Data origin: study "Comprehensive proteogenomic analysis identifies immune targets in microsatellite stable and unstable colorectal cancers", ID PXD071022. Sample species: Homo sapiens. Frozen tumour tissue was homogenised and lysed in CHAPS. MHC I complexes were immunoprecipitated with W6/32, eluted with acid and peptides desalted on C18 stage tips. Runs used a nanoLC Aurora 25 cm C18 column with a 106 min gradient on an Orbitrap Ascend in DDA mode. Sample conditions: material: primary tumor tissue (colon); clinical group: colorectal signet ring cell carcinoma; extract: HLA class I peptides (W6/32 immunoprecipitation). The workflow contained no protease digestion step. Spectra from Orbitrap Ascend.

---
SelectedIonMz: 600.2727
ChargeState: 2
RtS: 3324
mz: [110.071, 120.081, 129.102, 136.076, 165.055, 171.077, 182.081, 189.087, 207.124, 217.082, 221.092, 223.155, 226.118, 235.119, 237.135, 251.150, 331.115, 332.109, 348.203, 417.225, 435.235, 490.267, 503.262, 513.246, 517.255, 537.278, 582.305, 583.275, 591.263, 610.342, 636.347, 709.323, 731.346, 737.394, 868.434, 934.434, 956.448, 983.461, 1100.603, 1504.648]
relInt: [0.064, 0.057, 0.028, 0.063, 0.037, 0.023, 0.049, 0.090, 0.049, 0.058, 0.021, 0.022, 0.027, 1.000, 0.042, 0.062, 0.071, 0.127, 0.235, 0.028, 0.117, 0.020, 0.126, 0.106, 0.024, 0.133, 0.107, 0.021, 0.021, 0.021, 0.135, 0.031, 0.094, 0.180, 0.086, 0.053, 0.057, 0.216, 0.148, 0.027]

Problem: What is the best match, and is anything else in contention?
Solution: SEDMTVSQRF, 0.99

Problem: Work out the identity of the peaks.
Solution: imm F 120.081; a2 189.087; b2 217.082; b3 332.109; y4 537.278; p-18(2+) 591.263; y5 636.347; y6 737.394; y7 868.434; y8 983.461

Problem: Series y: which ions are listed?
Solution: y4, y5, y6, y7 and y8.

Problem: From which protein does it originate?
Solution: Extended synaptotagmin-2 (ESYT2, A0FGR8), residues 626 to 635.

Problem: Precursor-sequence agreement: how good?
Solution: The calculated value is m/z 600.2717, and the resulting error is +1.7 ppm.